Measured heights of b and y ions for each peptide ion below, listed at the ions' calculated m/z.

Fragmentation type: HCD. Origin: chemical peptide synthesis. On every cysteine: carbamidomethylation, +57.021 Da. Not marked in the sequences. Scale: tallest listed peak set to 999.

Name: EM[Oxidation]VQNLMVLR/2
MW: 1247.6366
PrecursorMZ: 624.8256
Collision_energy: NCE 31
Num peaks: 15
175.119 999 y1+
277.085 339 b2+
288.203 318 y2+
376.154 86 b3+
387.271 207 y3+
437.252 25 y7++
486.787 9 y8++
518.312 523 y4+
560.304 106 y9++
618.255 33 b5+
631.396 202 y5+
745.439 717 y6+
873.497 558 y7+
961.448 10 b8+
972.566 587 y8+

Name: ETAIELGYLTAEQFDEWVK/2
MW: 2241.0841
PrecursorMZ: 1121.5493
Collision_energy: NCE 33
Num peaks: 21
147.113 312 y1+
231.098 226 b2+
246.181 191 y2+
302.135 999 b3+
415.219 448 b4+
432.261 372 y3+
544.261 312 b5+
561.303 406 y4+
676.330 324 y5+
714.367 135 b7+
823.398 400 y6+
877.430 144 b8+
951.457 356 y7+
1080.500 420 y8+
1151.537 431 y9+
1252.584 862 y10+
1365.668 696 y11+
1528.732 265 y12+
1585.753 760 y13+
1698.837 306 y14+
1827.880 93 y15+

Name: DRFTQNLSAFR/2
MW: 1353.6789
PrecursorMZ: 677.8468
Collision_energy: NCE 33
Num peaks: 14
175.119 999 y1+
272.135 90 b2+
322.187 62 y2+
393.224 37 y3+
480.257 85 y4+
593.341 66 y5+
620.333 761 y10++
707.383 106 y6+
835.442 69 y7+
936.490 131 y8+
962.469 79 b8+
1033.506 85 b9+
1083.558 182 y9+
1180.575 94 b10+

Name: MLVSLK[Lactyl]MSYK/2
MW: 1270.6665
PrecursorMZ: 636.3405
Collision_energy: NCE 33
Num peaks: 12
147.113 139 y1+
245.132 776 b2+
310.176 98 y2+
344.200 107 b3+
397.208 191 y3+
431.232 32 b4+
514.278 36 y8++
528.249 263 y4+
841.449 241 y6+
928.481 999 y7+
1027.549 819 y8+
1140.633 110 y9+

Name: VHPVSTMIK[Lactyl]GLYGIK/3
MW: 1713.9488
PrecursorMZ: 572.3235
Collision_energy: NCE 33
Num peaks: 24
147.113 178 y1+
237.135 371 b2+
260.197 71 y2+
311.171 15 b6++
317.218 219 y3+
425.755 125 y7++
433.256 119 b4+
480.282 290 y4+
482.297 62 y8++
520.288 65 b5+
533.292 14 b9++
561.802 17 b10++
593.366 86 y5+
621.336 183 b6+
650.387 999 y6+
752.376 333 b7+
850.503 762 y7+
865.460 200 b8+
963.587 281 y8+
1094.628 22 y9+
1122.598 56 b10+
1195.676 11 y10+
1282.708 42 y11+
1381.776 11 y12+

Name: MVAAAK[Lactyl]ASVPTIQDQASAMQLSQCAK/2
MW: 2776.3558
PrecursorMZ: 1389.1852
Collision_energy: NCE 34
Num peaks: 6
147.113 999 y1+
302.153 737 b3+
373.190 539 b4+
444.228 784 b5+
644.344 916 b6+
715.381 459 b7+

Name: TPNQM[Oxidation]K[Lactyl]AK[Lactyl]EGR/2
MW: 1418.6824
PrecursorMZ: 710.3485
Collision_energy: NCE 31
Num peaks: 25
175.119 320 y1+
199.108 543 b2+
232.140 701 y2+
313.151 49 b3+
361.183 419 y3+
416.730 27 y6++
430.203 6 b7++
441.209 149 b4+
530.261 5 b8++
554.277 121 y8++
561.299 461 y4+
588.245 140 b5+
594.782 32 b9++
611.298 111 y9++
623.293 29 b10++
632.336 666 y5+
659.825 999 y10++
788.361 52 b6+
832.452 574 y6+
859.398 53 b7+
979.488 395 y7+
1059.514 32 b8+
1107.546 219 y8+
1188.557 9 b9+
1221.589 187 y9+